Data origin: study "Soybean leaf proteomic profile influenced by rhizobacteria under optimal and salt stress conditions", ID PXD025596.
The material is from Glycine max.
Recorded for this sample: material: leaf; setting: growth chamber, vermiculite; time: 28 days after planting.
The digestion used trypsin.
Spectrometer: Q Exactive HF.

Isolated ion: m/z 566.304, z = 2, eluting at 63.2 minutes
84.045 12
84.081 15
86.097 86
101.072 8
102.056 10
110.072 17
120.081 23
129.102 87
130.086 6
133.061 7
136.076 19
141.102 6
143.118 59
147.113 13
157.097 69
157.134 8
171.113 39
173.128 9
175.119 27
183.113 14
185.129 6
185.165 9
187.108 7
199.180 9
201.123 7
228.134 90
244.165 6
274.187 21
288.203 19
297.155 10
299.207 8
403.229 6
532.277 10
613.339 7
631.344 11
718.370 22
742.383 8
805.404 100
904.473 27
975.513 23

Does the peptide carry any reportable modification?
No modifications to list.

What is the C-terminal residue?
R, arginine.

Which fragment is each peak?
- 84.045: immonium E-H2O
- 102.056: immonium E
- 129.102: a2
- 143.118: internal VA-CO
- 157.097: b2
- 171.113: internal VA
- 175.119: y1
- 187.108: internal VS
- 228.134: b3
- 274.187: y2
- 403.229: y3
- 532.277: y4
- 631.344: y5
- 718.370: y6
- 805.404: y7
- 904.473: y8
- 975.513: y9

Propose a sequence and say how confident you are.
GVAVSSVEEVR (99%)

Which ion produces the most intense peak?
You are looking at y7 at m/z 805.404, which corresponds to the last 7 residues (SSVEEVR), charge 1+.

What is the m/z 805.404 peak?
The ion at m/z 805.404 is y7, corresponding to the last 7 residues (SSVEEVR), charge 1+.